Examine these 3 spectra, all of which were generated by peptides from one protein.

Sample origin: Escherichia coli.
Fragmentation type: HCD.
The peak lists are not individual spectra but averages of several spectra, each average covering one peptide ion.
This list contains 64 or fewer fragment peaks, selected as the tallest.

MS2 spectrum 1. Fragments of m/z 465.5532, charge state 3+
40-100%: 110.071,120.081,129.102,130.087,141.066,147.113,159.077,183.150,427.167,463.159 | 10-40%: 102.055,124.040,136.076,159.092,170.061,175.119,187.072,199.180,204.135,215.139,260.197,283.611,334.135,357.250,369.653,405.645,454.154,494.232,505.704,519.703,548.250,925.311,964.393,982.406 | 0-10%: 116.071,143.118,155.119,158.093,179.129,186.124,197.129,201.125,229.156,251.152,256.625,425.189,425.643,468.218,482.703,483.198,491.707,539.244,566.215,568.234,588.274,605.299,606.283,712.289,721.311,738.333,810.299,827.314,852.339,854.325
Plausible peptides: {"GEIIDEDDLPIK + a potassium ion in place of a proton (+37.956 Da) (site open)": 0.99}
Identified fragments: 102.055 immonium E, 129.102 y1-H2O, 130.087 y1-NH3, 147.113 y1, 159.077 a2, 179.129 y3++, 187.072 b2, 260.197 y2, 357.250 y3, 425.189 y7-H2O++, 482.703 y8-H2O++, 483.198 y8-NH3++, 491.707 y8++, 539.244 y9-H2O++, 548.250 y9++, 721.311 y6-NH3, 738.333 y6, 810.299 b7, 925.311 b8, 964.393 y8-H2O, 982.406 y8

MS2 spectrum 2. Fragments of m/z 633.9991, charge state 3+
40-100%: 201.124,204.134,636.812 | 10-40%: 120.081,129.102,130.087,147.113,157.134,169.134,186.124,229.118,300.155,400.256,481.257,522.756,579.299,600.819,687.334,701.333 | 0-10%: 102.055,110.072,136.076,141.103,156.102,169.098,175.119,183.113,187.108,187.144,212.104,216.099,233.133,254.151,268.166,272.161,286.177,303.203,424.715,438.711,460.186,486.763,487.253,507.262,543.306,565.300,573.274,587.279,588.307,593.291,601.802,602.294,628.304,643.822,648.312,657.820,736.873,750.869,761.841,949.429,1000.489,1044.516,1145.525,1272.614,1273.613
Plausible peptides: {"DIALTIPNLPADEVPVGK and a potassium ion in place of a proton (+37.956 Da), position not fixed by the fragments": 0.99}
Identified fragments: 102.055 immonium E, 129.102 y1-H2O, 130.087 y1-NH3, 141.103 int PA-CO, 147.113 y1, 169.098 int PA, 186.124 y2-H2O, 187.108 y2-NH3, 201.124 a2, 204.134 y2, 212.104 int PN, 229.118 b2, 254.151 int PVG, 272.161 a3, 286.177 y3-NH3, 300.155 b3, 303.203 y3, 400.256 y4, 522.756 y10-H2O++, 1044.516 y10-H2O, 1272.614 b12, 1273.613 y12

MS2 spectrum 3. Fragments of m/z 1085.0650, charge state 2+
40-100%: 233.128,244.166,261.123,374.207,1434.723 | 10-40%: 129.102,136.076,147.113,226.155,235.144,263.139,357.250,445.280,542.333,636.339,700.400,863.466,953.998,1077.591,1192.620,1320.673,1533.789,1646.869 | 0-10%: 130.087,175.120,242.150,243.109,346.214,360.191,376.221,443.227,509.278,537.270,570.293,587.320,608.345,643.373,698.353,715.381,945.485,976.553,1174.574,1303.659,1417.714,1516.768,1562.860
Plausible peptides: {"YVPYLVNQDTLYGTGQLPK": 0.99}
Identified fragments: 129.102 y1-H2O, 130.087 y1-NH3, 136.076 immonium Y, 147.113 y1, 226.155 y2-H2O, 233.128 int PY-CO, 235.144 a2, 242.150 int QL, 243.109 int NQ, 244.166 y2, 261.123 int PY, 263.139 b2, 357.250 y3, 360.191 b3, 374.207 int PYL, 376.221 int YLV, 542.333 y5, 587.320 int PYLVN, 608.345 a5, 636.339 b5, 643.373 y6, 700.400 y7, 715.381 int PYLVNQ, 863.466 y8, 945.485 y17-NH3++, 953.998 y17++, 976.553 y9, 1077.591 y10, 1192.620 y11, 1303.659 y12-NH3, 1320.673 y12, 1434.723 y13, 1516.768 y14-NH3, 1533.789 y14, 1646.869 y15

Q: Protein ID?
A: Serine--tRNA ligase (serS, P0A8L1).

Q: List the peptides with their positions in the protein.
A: DIALTIPNLPADEVPVGK (98-115), YVPYLVNQDTLYGTGQLPK (194-212), GEIIDEDDLPIK (248-259).

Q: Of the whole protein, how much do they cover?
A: 49 of 430 residues, which is 11%.